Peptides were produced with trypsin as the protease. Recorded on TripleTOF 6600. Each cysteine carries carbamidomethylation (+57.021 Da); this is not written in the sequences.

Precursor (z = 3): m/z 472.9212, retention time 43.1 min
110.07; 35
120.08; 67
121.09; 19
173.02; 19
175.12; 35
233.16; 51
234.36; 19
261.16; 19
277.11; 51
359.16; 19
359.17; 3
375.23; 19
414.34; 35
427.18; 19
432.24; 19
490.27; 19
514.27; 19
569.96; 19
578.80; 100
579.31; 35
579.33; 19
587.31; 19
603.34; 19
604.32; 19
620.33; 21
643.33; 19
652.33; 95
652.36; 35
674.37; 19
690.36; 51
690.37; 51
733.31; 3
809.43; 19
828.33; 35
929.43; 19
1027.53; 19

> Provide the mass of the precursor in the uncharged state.
It is 1415.742 Da, since (m/z − 1.00728) × 3 gives that value.

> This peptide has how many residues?
The peptide has 12 residues.

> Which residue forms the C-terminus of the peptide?
R (arginine).

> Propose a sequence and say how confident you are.
LFESLHSLDLSR (prob. 99%)

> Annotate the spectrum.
[(110.07, "Imm-H"), (120.08, "Imm-F"), (175.12, "y1"), (233.16, "a2"), (261.16, "b2"), (277.11, "int FE"), (375.23, "y3"), (490.27, "y4"), (514.27, "y9(2+)"), (578.80, "y10(2+)"), (579.31, "y10(2+)+i"), (603.34, "y5"), (643.33, "y11-H2O(2+)"), (652.33, "y11(2+)"), (690.37, "y6"), (809.43, "y7-H2O"), (1027.53, "y9")]